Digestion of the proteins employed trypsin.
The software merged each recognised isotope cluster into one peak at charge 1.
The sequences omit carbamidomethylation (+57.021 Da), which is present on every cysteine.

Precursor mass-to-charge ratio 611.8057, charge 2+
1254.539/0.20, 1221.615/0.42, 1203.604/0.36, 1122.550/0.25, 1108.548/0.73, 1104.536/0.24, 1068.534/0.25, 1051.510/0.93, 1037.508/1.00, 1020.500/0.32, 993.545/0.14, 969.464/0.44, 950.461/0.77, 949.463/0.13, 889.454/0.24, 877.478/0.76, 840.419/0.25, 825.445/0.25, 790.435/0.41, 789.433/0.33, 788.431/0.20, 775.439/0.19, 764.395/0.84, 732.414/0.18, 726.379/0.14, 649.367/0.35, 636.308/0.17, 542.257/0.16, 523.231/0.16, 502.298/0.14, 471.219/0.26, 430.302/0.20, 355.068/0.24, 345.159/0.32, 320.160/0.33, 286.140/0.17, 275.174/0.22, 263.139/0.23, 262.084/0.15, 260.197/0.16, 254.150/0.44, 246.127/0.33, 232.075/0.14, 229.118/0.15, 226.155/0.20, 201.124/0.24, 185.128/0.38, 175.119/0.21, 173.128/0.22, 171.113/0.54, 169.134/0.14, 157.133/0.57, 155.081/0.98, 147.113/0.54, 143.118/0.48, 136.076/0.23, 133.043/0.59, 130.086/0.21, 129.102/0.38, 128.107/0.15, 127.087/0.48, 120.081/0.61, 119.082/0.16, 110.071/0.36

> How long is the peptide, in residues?
Residues: 12.

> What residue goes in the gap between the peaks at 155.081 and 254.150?
The distance between the peaks is 99.069, which fits the residue mass of valine (V), 99.068.

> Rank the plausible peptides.
#1 GPVENLAAHLSD [very high]

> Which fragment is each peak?
155.08,b2
1051.51,y10-NH3
127.09,a2
969.46,y9
254.15,b3
110.07,immonium H
471.22,y4
1068.53,y10
840.42,y8
889.45,b9
226.16,a3
542.26,y5
726.38,y7

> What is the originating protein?
Chlorophyll a-b binding protein, chloroplastic (LOC104230300, A0A1U7WVM1, Nicotiana sylvestris), residues 254 to 265 (other genes whose proteins hold it: 1).

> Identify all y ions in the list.
y4, y5, y7, y8, y9 and y10.

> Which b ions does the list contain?
b2, b3 and b9.

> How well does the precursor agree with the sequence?
The calculated m/z is 611.8068, so the error is -1.7 ppm.